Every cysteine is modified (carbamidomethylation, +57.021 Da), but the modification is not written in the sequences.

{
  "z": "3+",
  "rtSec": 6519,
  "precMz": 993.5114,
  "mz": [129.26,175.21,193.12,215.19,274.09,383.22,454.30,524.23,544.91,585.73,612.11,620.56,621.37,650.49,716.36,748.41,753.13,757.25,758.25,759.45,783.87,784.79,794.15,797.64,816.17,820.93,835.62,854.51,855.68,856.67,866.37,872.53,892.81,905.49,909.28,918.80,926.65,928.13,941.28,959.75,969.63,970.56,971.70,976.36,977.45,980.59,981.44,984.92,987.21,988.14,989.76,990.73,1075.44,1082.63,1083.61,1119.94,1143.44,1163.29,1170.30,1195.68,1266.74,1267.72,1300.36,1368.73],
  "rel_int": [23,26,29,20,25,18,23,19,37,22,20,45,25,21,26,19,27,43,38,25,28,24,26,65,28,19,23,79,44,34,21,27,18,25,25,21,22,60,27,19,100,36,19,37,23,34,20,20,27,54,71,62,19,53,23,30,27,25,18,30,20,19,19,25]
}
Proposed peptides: none found
Measured neutral mass: 2977.512 Da

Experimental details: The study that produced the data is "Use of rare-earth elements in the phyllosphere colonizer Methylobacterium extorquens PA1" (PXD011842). This sample is of Methylorubrum extorquens PA1 origin. The sample: strain: PA1; material: bacterial cells. Proteins were proteolysed with trypsin. Instrument = Orbitrap Fusion; fragmentation = HCD. Fragment masses are of low resolution, good to about 0.5 m/z.